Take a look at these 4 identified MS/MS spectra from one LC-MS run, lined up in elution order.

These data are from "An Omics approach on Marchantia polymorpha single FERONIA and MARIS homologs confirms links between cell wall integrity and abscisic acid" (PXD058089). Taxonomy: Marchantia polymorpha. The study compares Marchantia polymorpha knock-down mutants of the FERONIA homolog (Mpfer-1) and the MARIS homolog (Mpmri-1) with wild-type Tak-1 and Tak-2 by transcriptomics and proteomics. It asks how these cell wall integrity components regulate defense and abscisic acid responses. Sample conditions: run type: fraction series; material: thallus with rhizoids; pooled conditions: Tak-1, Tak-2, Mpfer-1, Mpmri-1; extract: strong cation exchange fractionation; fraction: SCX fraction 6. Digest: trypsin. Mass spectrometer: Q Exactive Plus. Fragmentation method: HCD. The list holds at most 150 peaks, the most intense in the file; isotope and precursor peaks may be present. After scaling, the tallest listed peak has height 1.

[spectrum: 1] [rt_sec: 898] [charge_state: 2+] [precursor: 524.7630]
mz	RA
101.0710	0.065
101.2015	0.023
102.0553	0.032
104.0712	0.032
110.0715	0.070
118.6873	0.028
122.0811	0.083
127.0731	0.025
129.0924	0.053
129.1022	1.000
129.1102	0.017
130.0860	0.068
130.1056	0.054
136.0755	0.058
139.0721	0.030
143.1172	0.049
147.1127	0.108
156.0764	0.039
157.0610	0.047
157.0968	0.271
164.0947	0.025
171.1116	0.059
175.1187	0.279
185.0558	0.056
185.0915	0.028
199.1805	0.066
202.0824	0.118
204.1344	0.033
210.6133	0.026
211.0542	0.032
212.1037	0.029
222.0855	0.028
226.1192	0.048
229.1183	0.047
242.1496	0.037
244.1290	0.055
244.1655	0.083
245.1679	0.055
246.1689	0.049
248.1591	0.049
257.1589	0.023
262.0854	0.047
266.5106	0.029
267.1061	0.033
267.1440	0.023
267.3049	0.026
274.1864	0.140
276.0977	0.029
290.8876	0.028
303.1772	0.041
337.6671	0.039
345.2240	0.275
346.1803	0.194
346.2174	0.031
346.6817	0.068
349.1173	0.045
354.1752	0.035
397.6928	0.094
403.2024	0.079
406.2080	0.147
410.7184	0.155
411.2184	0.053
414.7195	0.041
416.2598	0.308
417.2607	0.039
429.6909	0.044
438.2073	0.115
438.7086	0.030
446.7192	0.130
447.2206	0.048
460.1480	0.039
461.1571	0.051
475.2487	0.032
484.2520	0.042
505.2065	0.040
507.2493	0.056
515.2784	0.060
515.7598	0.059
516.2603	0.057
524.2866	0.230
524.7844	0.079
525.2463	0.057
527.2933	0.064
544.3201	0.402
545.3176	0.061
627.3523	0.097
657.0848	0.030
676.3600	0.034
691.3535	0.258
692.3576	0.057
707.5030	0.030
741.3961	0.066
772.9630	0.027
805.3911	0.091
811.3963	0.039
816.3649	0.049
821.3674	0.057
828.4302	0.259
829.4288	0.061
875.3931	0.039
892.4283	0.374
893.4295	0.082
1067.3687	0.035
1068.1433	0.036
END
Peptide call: GVSNM[Oxidation]QAAVR (0.99)
Chemical formula: C41H73N15O15S
Theoretical neutral mass: 1047.5131 Da
Bonds covered: 8 of 9
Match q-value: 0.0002
Species: Marchantia polymorpha
Peak labels: [(101.0710, "immonium Q"), (129.1022, "a2+"), (130.1056, "a2+ isotope"), (143.1172, "int AV-CO"), (157.0968, "b2+"), (171.1116, "int AV"), (175.1187, "y1+"), (202.0824, "int SN"), (226.1192, "b3-H2O+"), (242.1496, "int AAV"), (244.1290, "b3+"), (257.1589, "y2-NH3+"), (262.0854, "int NM[Oxidation]"), (274.1864, "y2+"), (337.6671, "y6-NH3++"), (345.2240, "y3+"), (346.1803, "y6++"), (346.6817, "y6++ isotope"), (349.1173, "int SNM[Oxidation]"), (403.2024, "y7++"), (414.7195, "y8-CH4SO++"), (416.2598, "y4+"), (417.2607, "y4+ isotope"), (438.2073, "y8-NH3++"), (438.7086, "y8-NH3++ isotope"), (446.7192, "y8++"), (447.2206, "y8++ isotope"), (505.2065, "b5+"), (515.7598, "precursor-H2O++"), (516.2603, "precursor-H2O++ isotope"), (527.2933, "y5-NH3+"), (544.3201, "y5+"), (627.3523, "y6-CH4SO+"), (691.3535, "y6+"), (692.3576, "y6+ isotope"), (741.3961, "y7-CH4SO+"), (805.3911, "y7+"), (828.4302, "y8-CH4SO+"), (829.4288, "y8-CH4SO+ isotope"), (892.4283, "y8+"), (893.4295, "y8+ isotope")]

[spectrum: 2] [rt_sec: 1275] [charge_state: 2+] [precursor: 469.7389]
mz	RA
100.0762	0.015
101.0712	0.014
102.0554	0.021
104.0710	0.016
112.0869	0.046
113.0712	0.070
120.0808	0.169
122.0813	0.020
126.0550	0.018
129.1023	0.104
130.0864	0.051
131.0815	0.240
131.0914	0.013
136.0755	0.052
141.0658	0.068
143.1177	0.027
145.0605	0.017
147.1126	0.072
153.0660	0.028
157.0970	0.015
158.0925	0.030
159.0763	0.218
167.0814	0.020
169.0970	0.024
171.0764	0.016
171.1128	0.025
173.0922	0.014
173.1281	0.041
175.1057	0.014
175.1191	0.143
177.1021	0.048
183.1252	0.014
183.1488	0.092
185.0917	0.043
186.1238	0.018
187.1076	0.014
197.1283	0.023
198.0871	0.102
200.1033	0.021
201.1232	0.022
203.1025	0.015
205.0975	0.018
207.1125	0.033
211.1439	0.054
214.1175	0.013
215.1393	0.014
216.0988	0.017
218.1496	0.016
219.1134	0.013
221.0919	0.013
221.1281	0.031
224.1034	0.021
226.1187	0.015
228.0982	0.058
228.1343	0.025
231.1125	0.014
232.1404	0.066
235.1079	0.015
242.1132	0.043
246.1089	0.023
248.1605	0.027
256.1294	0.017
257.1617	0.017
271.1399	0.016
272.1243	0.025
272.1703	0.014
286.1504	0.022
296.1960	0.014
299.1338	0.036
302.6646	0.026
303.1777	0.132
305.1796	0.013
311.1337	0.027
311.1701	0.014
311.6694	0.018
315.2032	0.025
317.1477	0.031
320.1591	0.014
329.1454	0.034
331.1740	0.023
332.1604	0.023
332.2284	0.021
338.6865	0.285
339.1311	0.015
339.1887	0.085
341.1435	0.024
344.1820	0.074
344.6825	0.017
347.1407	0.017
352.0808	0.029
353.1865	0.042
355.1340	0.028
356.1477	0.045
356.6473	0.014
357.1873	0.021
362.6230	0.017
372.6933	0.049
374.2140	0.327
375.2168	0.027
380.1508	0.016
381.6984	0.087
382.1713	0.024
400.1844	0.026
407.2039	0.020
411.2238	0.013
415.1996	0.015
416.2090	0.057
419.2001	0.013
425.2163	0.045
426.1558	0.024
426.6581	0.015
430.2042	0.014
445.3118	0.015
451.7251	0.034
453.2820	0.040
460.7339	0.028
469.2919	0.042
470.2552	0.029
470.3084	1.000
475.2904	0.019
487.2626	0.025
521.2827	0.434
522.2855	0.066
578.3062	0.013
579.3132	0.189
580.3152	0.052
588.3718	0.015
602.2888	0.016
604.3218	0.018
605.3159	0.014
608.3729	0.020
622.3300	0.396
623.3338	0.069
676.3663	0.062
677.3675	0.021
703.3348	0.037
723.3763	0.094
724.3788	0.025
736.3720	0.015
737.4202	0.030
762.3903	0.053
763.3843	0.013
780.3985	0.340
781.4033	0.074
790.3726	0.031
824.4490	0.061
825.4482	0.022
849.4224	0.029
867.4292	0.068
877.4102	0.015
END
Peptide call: ASGTTFAAGR (0.99)
Chemical formula: C39H63N13O14
Theoretical neutral mass: 937.4617 Da
Bonds covered: 9 of 9
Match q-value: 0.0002
Peak labels: [(112.0869, "immonium R-NH3"), (120.0808, "immonium F"), (131.0815, "a2+"), (141.0658, "b2-H2O+"), (145.0605, "int SG"), (158.0925, "y1-NH3+"), (159.0763, "b2+"), (175.1057, "int TT-CO"), (175.1191, "y1+"), (185.0917, "int TT-H2O"), (198.0871, "b3-H2O+"), (200.1033, "int AAG"), (203.1025, "int TT"), (216.0988, "b3+"), (219.1134, "int FA"), (228.0982, "int SGT-H2O"), (232.1404, "y2+"), (246.1089, "int SGT"), (286.1504, "y3-NH3+"), (299.1338, "b4-H2O+"), (302.6646, "y6-H2O++"), (303.1777, "y3+"), (311.6694, "y6++"), (317.1477, "b4+"), (320.1591, "int TFA"), (353.1865, "y7-H2O++"), (357.1873, "y4-NH3+"), (374.2140, "y4+"), (375.2168, "y4+ isotope"), (381.6984, "y8-H2O++"), (400.1844, "b5-H2O+"), (425.2163, "y9-H2O++"), (460.7339, "precursor-H2O++"), (521.2827, "y5+"), (522.2855, "y5+ isotope"), (604.3218, "y6-H2O+"), (622.3300, "y6+"), (623.3338, "y6+ isotope"), (723.3763, "y7+"), (724.3788, "y7+ isotope"), (762.3903, "y8-H2O+"), (780.3985, "y8+"), (781.4033, "y8+ isotope"), (849.4224, "y9-H2O+"), (867.4292, "y9+")]

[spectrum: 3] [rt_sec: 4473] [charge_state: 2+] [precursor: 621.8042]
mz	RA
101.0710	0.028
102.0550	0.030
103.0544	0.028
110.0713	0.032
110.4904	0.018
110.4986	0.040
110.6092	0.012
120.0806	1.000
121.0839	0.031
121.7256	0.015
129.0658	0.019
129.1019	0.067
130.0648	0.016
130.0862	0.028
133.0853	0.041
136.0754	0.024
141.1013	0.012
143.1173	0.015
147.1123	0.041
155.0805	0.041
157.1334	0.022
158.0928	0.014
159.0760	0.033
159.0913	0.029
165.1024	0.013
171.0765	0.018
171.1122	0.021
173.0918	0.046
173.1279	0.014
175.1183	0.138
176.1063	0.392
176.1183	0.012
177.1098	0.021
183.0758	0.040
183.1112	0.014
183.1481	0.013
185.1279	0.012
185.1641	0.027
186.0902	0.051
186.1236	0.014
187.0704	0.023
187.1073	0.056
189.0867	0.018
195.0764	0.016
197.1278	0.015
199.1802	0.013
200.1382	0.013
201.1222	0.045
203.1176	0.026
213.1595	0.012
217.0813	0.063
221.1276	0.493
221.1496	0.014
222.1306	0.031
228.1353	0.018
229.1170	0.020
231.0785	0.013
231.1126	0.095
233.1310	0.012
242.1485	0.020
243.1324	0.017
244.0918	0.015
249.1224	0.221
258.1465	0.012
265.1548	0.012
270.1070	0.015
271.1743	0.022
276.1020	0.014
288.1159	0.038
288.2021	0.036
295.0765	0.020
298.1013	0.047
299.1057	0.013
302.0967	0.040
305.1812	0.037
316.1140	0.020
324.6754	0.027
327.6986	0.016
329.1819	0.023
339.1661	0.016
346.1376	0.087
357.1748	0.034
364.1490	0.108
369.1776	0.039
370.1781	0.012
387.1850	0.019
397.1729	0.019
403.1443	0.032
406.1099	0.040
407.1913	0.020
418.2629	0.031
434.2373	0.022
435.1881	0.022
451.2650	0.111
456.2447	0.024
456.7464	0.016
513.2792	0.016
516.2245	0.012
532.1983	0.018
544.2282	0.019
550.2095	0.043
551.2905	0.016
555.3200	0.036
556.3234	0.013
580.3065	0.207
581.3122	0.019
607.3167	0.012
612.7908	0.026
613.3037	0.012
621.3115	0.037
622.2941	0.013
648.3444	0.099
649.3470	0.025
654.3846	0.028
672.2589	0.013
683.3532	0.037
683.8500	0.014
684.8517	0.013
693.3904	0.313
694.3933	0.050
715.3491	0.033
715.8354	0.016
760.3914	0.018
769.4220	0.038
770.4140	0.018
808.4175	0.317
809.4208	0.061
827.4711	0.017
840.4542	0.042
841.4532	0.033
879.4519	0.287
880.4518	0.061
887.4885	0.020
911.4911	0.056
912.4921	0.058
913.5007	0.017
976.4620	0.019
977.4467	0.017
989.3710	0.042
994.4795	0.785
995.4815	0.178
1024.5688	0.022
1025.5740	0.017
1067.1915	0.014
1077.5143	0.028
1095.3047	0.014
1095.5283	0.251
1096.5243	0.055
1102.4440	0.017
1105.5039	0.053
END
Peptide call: FTDADIEYLR (0.99)
Chemical formula: C56H83N13O19
Theoretical neutral mass: 1241.5928 Da
Bonds covered: 9 of 9
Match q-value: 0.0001
Peak labels: [(102.0550, "immonium E"), (120.0806, "immonium F"), (121.0839, "immonium F isotope"), (136.0754, "immonium Y"), (158.0928, "y1-NH3+"), (159.0760, "int DA-CO"), (175.1183, "y1+"), (187.0704, "int DA"), (189.0867, "int TD-CO"), (201.1222, "int DI-CO"), (217.0813, "int TD"), (221.1276, "a2+"), (222.1306, "a2+ isotope"), (229.1170, "int DI"), (231.1126, "b2-H2O+"), (243.1324, "int IE"), (249.1224, "b2+"), (270.1070, "int TDA-H2O"), (271.1743, "y2-NH3+"), (288.1159, "int TDA"), (288.2021, "y2+"), (302.0967, "int DAD"), (346.1376, "b3-H2O+"), (364.1490, "b3+"), (403.1443, "int TDAD"), (407.1913, "a4+"), (434.2373, "y3-NH3+"), (435.1881, "b4+"), (451.2650, "y3+"), (532.1983, "b5-H2O+"), (550.2095, "b5+"), (580.3065, "y4+"), (581.3122, "y4+ isotope"), (612.7908, "precursor-H2O++"), (693.3904, "y5+"), (694.3933, "y5+ isotope"), (808.4175, "y6+"), (809.4208, "y6+ isotope"), (879.4519, "y7+"), (880.4518, "y7+ isotope"), (976.4620, "y8-H2O+"), (977.4467, "y8-NH3+"), (994.4795, "y8+"), (995.4815, "y8+ isotope"), (1077.5143, "y9-H2O+"), (1095.5283, "y9+"), (1096.5243, "y9+ isotope")]
Probable second peptide in the scan: EADVQM[Oxidation]M[Oxidation]LAADVHLGTK [z=3] - y1+ 147.1123, y3+ 305.1812, b3+ 316.1140, y4+ 418.2629, y5+ 555.3200, y7+ 769.4220, y8+ 840.4542, y9+ 911.4911, y10+ 1024.5688

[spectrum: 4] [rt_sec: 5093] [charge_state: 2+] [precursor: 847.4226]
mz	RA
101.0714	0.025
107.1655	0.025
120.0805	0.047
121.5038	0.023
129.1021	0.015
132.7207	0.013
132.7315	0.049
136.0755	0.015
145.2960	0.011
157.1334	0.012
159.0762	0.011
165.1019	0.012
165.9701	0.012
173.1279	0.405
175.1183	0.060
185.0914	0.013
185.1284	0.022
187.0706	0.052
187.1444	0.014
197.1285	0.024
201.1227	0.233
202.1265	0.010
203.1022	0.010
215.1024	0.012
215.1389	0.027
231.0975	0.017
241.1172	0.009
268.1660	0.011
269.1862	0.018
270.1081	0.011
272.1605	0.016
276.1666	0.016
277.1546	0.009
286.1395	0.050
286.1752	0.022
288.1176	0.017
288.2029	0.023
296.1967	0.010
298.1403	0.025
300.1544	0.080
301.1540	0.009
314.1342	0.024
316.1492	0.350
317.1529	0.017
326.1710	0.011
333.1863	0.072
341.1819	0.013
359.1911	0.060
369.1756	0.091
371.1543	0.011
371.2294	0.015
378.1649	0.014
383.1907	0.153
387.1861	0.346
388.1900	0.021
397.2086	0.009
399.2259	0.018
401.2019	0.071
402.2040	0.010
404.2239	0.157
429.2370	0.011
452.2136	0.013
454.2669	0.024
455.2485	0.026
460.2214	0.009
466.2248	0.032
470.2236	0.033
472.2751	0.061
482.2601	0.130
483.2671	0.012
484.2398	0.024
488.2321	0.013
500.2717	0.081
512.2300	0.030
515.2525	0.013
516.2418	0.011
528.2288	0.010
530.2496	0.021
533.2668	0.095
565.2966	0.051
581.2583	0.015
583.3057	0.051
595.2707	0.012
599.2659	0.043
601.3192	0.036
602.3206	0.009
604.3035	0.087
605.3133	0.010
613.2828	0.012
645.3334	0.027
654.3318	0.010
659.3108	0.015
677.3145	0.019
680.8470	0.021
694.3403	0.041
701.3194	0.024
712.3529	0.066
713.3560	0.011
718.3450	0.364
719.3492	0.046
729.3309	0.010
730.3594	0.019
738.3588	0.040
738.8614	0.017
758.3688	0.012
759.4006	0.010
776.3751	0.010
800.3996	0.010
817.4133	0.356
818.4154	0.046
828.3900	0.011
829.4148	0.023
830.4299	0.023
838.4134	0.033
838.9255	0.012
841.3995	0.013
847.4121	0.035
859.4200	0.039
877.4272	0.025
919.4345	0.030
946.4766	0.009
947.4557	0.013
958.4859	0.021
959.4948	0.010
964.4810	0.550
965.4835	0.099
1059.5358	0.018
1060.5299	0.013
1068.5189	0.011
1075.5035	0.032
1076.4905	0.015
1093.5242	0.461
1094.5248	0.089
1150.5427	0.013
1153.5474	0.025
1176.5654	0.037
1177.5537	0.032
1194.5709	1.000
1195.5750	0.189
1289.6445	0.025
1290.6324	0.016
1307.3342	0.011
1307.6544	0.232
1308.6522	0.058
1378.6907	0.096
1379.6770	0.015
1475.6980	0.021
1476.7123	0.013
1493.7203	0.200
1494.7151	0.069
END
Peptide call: TVDALTEFVNAEAGTR (0.99)
Chemical formula: C72H116N20O27
Theoretical neutral mass: 1692.8319 Da
Bonds covered: 14 of 15
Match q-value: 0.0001
Species: Marchantia polymorpha
Peak labels: [(120.0805, "immonium F"), (157.1334, "int AL-CO"), (159.0762, "int GT"), (173.1279, "a2+"), (175.1183, "y1+"), (185.1284, "int AL"), (187.0706, "int DA"), (187.1444, "int LT-CO"), (197.1285, "int LT-H2O"), (201.1227, "b2+"), (202.1265, "b2+ isotope"), (203.1022, "int TE-CO"), (215.1024, "int VD"), (215.1389, "int LT"), (231.0975, "int TE"), (268.1660, "int ALT-H2O"), (276.1666, "y2+"), (286.1395, "int VDA"), (286.1752, "int ALT"), (298.1403, "b3-H2O+"), (300.1544, "int DAL"), (316.1492, "b3+"), (317.1529, "b3+ isotope"), (333.1863, "y3+"), (359.1911, "a4+"), (369.1756, "b4-H2O+"), (378.1649, "int TEF"), (387.1861, "b4+"), (388.1900, "b4+ isotope"), (401.2019, "int DALT"), (402.2040, "int DALT isotope"), (404.2239, "y4+"), (472.2751, "a5+"), (482.2601, "b5-H2O+"), (483.2671, "b5-H2O+ isotope"), (500.2717, "b5+"), (515.2525, "y5-H2O+"), (516.2418, "y5-NH3+"), (533.2668, "y5+"), (583.3057, "b6-H2O+"), (601.3192, "b6+"), (602.3206, "b6+ isotope"), (604.3035, "y6+"), (654.3318, "y12++"), (680.8470, "y13-H2O++"), (701.3194, "y7-NH3+"), (712.3529, "b7-H2O+"), (713.3560, "b7-H2O+ isotope"), (718.3450, "y7+"), (719.3492, "y7+ isotope"), (730.3594, "b7+"), (738.3588, "y14-H2O++"), (738.8614, "y14-H2O++ isotope"), (817.4133, "y8+"), (818.4154, "y8+ isotope"), (838.4134, "precursor-H2O++"), (859.4200, "b8-H2O+"), (877.4272, "b8+"), (946.4766, "y9-H2O+"), (947.4557, "y9-NH3+"), (958.4859, "b9-H2O+"), (959.4948, "b9-H2O+ isotope"), (964.4810, "y9+"), (965.4835, "y9+ isotope"), (1075.5035, "y10-H2O+"), (1076.4905, "y10-NH3+"), (1093.5242, "y10+"), (1094.5248, "y10+ isotope"), (1176.5654, "y11-H2O+"), (1177.5537, "y11-NH3+"), (1194.5709, "y11+"), (1195.5750, "y11+ isotope"), (1289.6445, "y12-H2O+"), (1307.6544, "y12+"), (1308.6522, "y12+ isotope"), (1378.6907, "y13+"), (1475.6980, "y14-H2O+"), (1476.7123, "y14-H2O+ isotope"), (1493.7203, "y14+"), (1494.7151, "y14+ isotope")]